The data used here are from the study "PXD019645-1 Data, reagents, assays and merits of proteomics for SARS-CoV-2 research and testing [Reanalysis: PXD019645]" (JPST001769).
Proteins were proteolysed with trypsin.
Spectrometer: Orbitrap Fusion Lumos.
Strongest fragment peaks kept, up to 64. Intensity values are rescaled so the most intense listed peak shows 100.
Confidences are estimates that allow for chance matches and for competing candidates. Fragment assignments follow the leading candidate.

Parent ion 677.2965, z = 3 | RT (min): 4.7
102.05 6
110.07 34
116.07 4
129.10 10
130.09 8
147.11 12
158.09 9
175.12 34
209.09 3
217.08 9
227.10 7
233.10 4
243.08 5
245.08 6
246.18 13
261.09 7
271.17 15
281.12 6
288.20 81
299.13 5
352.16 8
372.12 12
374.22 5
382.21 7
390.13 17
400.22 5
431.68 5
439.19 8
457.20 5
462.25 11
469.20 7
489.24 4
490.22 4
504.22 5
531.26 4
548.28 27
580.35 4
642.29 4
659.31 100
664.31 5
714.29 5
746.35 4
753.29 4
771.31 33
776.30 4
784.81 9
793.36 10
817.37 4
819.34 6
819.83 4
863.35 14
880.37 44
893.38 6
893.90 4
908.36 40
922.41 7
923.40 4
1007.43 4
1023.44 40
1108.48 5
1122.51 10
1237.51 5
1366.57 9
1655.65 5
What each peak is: y1 +K (147.11) | y2 +V (246.18) | y4 +SE (462.25) | y6 +SD (664.31) | y7 +E (793.36) | y8 +E (922.41) | y9 +T (1023.44) | y10 +V (1122.51) | y16^2 (893.38) | b4 (469.20) | b6 +MN (714.29) | b7 +G (771.31) | b8 +H (908.36) | b9 +V (1007.43) | b9^2 (504.22) | b10 +T (1108.48) | b11 +E (1237.51) | b12 +E (1366.57) | b14^2 +SD (784.81) | b15 +S (1655.65) | y1-18 (129.10) | y1-17 (130.09) | b2-18 (227.10) | b7-18 (753.29) | b14-17^2 (776.30) | b15-18^2 (819.34) | b15-17^2 (819.83) | a1 (116.07) | a8 (880.37) | imm. E (102.05) | imm. H (110.07)
Peptide: (ac)-TTSHMNGHVTEESDSEVK
Confidence in the match: 0.99
Elemental formula: C81H128N24O35S | Monoisotopic mass: 2028.8695 Da | Cleavages seen: 13 of 17 | Neutral mass: 2028.868 Da